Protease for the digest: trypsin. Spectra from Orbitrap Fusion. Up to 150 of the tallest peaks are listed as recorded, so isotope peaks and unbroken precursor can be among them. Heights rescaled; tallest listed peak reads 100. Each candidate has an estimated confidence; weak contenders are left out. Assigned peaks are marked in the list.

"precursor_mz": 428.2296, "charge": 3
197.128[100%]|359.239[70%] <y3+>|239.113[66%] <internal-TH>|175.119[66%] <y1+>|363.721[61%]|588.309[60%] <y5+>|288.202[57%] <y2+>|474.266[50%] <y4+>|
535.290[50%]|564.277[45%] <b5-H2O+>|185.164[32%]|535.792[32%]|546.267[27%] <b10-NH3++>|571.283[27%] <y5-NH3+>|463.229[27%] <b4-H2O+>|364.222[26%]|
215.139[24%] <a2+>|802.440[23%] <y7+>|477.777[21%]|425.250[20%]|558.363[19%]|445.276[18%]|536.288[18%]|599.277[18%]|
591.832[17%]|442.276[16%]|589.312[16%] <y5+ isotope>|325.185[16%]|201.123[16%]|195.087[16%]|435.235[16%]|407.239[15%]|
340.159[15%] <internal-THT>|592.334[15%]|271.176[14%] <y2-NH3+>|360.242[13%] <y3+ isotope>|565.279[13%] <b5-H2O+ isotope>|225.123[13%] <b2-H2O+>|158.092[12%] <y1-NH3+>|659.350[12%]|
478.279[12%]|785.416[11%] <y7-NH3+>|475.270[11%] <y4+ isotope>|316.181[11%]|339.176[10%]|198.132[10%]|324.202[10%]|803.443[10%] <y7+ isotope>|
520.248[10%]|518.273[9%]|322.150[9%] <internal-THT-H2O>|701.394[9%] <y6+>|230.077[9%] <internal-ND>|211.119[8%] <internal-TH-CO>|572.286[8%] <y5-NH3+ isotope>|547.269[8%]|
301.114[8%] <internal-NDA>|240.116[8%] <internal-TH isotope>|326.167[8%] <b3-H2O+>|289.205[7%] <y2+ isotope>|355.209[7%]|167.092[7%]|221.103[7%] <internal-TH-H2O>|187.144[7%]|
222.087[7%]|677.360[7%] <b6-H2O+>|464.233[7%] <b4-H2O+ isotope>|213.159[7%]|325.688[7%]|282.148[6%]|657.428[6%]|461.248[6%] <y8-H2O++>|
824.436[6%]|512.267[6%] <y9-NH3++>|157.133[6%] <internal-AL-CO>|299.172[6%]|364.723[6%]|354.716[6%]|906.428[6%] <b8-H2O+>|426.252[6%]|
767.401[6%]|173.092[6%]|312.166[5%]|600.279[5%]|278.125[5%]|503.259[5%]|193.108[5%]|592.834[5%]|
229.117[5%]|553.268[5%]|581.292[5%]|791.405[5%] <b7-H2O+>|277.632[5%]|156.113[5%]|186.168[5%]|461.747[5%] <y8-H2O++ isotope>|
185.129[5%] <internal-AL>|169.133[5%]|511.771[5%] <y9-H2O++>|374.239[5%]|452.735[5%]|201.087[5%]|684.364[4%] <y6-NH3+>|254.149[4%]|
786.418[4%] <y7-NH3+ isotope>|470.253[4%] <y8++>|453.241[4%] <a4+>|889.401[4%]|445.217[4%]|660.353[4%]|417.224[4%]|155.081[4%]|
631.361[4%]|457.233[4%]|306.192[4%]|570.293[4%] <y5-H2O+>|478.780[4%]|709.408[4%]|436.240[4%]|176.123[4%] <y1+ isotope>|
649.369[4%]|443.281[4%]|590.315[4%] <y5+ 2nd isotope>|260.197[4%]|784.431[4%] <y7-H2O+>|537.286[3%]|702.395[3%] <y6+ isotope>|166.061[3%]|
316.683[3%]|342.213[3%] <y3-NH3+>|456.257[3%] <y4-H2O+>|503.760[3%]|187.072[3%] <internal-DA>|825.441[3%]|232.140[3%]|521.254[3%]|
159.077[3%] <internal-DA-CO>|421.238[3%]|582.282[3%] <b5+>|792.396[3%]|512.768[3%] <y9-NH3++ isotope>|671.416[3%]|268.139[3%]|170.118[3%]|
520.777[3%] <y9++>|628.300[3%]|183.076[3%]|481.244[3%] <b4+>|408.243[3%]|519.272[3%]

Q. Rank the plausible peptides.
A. EITHTINDALR - 0.99

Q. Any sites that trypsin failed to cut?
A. Missed cleavages: none.

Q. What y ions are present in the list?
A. y1, y2, y3, y4, y5, y6, y7, y8 and y9.

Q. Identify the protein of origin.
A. Uncharacterized protein (SPO2721, Q5LPX5, Ruegeria pomeroyi), residues 106 to 116.